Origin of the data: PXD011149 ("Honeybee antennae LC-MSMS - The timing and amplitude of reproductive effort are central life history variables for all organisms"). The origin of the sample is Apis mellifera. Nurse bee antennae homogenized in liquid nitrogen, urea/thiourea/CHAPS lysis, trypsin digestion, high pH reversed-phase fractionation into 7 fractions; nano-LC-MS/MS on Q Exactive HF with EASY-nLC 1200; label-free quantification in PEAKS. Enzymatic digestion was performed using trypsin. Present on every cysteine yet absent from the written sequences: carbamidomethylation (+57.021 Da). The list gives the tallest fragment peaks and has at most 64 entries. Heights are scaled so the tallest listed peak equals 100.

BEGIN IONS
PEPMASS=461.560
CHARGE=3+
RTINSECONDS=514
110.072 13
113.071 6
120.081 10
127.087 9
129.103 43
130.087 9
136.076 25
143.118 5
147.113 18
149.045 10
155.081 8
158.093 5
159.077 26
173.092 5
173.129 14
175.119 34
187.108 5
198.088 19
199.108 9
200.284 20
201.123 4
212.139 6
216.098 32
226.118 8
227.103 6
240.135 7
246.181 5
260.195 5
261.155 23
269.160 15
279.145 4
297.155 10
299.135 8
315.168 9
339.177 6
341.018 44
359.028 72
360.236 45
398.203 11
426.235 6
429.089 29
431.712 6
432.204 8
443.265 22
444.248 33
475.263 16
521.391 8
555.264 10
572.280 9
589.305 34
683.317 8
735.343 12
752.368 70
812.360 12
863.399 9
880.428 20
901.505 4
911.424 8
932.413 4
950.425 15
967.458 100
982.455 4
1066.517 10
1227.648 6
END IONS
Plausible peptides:
* TGGTVSQYNDGKR - almost certain
Mods: none; Elemental formula: C56H91N19O22; Theoretical neutral mass: 1381.6586 Da; Intensity explained: 51%; Bond coverage: 9 of 12; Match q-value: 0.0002; Neutral mass: 1381.658 Da
Annotation: 175.119 y1, 360.236 y3, 475.263 y4, 589.305 y5, 752.368 y6, 880.428 y7, 967.458 y8, 159.077 b2, 216.098 b3, 158.093 y1-NH3, 572.280 y5-NH3, 735.343 y6-NH3, 863.399 y7-NH3, 431.712 y7-H2O^2, 432.204 y7-NH3^2, 950.425 y8-NH3, 198.088 b3-H2O, 299.135 b4-H2O, 398.203 b5-H2O, 173.129 int. TV-CO, 187.108 int. VS, 201.123 int. TV, 297.155 int. VSQ-H2O, 315.168 int. VSQ, 136.076 Y immonium